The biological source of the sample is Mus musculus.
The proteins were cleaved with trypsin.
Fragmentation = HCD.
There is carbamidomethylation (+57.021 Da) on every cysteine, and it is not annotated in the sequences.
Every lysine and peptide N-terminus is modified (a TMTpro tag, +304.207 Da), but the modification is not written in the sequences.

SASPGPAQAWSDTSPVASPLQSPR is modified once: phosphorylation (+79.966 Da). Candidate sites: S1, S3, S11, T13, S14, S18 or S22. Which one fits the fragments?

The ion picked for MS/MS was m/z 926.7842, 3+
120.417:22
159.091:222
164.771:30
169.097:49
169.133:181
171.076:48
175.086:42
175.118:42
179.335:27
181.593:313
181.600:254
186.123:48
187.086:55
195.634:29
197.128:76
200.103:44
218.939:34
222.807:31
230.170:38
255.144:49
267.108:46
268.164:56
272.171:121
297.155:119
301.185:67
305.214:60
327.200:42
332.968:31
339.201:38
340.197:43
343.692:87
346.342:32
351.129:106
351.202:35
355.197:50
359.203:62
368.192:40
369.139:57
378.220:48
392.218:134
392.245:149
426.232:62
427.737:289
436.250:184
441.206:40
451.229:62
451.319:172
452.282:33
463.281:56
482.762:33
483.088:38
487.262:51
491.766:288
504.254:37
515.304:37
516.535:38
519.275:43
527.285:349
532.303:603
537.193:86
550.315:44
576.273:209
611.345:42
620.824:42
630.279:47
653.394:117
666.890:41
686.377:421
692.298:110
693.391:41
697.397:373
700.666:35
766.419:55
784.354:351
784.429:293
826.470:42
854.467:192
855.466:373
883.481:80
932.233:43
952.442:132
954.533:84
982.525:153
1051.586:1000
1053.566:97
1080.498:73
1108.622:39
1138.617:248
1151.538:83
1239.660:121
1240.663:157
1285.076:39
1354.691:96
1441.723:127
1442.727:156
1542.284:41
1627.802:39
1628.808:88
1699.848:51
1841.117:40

The answer is S3, corresponding to SAS(+79.97)PGPAQAWSDTSPVASPLQSPR. Ion evidence (b_1 at 392.245 and b_2 at 463.281) fits S3, not S1. Looking at b_5 at 784.354, b_7 at 952.442 and b_9 at 1151.538, the match is with S3, not with S11. It is S3, and not T13, that fits b_5 at 784.354, b_7 at 952.442 and y_13 at 1354.691.

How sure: 99%
Labelled peaks: 175.118 = y_1; 272.171 = y_2; 359.203 = y_3; 487.262 = y_4; 697.397 = y_6; 784.429 = y_7; 855.466 = y_8; 954.533 = y_9; 1051.586 = y_10; 1138.617 = y_11; 1239.660 = y_12; 1354.691 = y_13; 1441.723 = y_14; 1627.802 = y_15; 392.245 = b_1; 463.281 = b_2; 630.279 = b_3; 784.354 = b_5; 952.442 = b_7; 1080.498 = b_8; 1151.538 = b_9; 255.144 = y_2-NH3; 340.197 = y_6-H2O^2; 766.419 = y_7-H2O; 532.303 = b_3-H3PO4; 686.377 = b_5-H3PO4; 854.467 = b_7-H3PO4; 982.525 = b_8-H3PO4; 1053.566 = b_9-H3PO4; 169.097 = PA internal; 169.133 = PV-CO internal; 197.128 = PV internal; 200.103 = AQ internal; 268.164 = PVA internal; 297.155 = PAQ internal; 339.201 = PLQ internal; 355.197 = SPVA internal; 368.192 = PAQA internal; 426.232 = SPLQ internal; 451.229 = PGPAQ internal; 159.091 = Imm-W; 305.214 = cleaved tag; 1240.663 = y_12 iso1; 1442.727 = y_14 iso1